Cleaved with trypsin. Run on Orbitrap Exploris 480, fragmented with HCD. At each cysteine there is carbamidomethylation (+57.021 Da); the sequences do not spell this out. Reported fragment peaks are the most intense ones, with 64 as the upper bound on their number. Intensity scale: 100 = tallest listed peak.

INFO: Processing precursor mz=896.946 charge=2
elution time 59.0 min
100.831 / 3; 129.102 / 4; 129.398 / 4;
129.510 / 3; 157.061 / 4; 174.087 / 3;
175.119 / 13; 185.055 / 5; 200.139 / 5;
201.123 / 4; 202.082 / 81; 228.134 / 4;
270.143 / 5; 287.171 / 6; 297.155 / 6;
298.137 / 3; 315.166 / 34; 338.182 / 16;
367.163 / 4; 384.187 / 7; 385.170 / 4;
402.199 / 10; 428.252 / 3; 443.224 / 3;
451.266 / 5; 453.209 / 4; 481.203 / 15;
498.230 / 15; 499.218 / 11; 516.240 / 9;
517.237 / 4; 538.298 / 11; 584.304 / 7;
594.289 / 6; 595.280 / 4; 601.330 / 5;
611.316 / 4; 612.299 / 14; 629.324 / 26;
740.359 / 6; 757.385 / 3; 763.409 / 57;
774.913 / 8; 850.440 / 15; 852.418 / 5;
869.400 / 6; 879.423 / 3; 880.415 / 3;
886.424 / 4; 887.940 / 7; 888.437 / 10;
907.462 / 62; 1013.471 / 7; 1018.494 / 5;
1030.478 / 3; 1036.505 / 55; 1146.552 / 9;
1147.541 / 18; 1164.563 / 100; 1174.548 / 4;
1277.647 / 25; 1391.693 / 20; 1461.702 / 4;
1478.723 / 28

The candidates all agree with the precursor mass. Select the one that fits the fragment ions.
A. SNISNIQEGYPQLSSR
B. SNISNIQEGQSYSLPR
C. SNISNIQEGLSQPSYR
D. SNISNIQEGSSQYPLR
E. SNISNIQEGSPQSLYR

E
The b and y ions that match come to 15 for A, 15 for B, 16 for C, 17 for D and 20 for E.

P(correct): 99%
Assigned peaks:
- a2, 174.087
- y1, 175.119
- b2-NH3, 185.055
- NI-CO internal, 200.139
- IS internal, 201.123
- b2, 202.082
- NI internal, 228.134
- a3, 287.171
- b3-H2O, 297.155
- b3-NH3, 298.137
- b3, 315.166
- y2, 338.182
- b4-H2O, 384.187
- b4-NH3, 385.170
- b4, 402.199
- ISNI internal, 428.252
- SNIQ internal, 443.224
- y3, 451.266
- b5-H2O, 498.230
- b5-NH3, 499.218
- b5, 516.240
- y4, 538.298
- a6, 601.330
- b6-H2O, 611.316
- b6-NH3, 612.299
- b6, 629.324
- b7-NH3, 740.359
- b7, 757.385
- y6, 763.409
- y7, 850.440
- b8-NH3, 869.400
- b8, 886.424
- parent-H2O++, 887.940
- parent-NH3++, 888.437
- y8, 907.462
- y9-H2O, 1018.494
- b10, 1030.478
- y9, 1036.505
- y10-H2O, 1146.552
- y10-NH3, 1147.541
- y10, 1164.563
- y11, 1277.647
- y12, 1391.693
- y13-NH3, 1461.702
- y13, 1478.723